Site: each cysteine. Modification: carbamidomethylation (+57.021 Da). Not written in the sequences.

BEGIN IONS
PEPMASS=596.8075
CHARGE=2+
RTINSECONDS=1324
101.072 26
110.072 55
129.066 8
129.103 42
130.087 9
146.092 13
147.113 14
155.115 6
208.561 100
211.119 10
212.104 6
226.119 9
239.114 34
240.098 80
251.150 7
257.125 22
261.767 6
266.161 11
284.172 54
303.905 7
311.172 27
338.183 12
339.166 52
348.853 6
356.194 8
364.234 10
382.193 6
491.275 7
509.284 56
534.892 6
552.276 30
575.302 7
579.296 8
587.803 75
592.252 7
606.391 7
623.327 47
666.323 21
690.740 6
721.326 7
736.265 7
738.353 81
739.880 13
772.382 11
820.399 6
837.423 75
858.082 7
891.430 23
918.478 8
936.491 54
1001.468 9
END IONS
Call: QQVVDNPQHK
Posterior probability: 99%
Calculated mass: 1191.5996 Da | Error: +0.7 ppm | Share of listed intensity explained: 76% | Taxon: Homo sapiens | Precursor neutral mass: 1191.600 Da | Order not fixed by the main ion series: P7-Q8
Peaks accounted for: a1+ 101.072 | H immonium 110.072 | y1-H2O+ 129.103 | y1-NH3+ 130.087 | y1+ 147.113 | internal NP 212.104 | internal PQ 226.119 | b2-H2O+ 239.114 | b2-NH3+ 240.098 | b2+ 257.125 | y2-H2O+ 266.161 | y2+ 284.172 | b3-H2O+ 338.183 | b3-NH3+ 339.166 | b3+ 356.194 | y4-H2O+ 491.275 | y4+ 509.284 | b5-H2O+ 552.276 | prec-H2O++ 587.803 | y5+ 623.327 | b6-H2O+ 666.323 | y6-NH3+ 721.326 | y6+ 738.353 | y7-NH3+ 820.399 | y7+ 837.423 | b8-H2O+ 891.430 | y8-H2O+ 918.478 | y8+ 936.491

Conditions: Derived from Homo sapiens. Peptide fragmentation: HCD.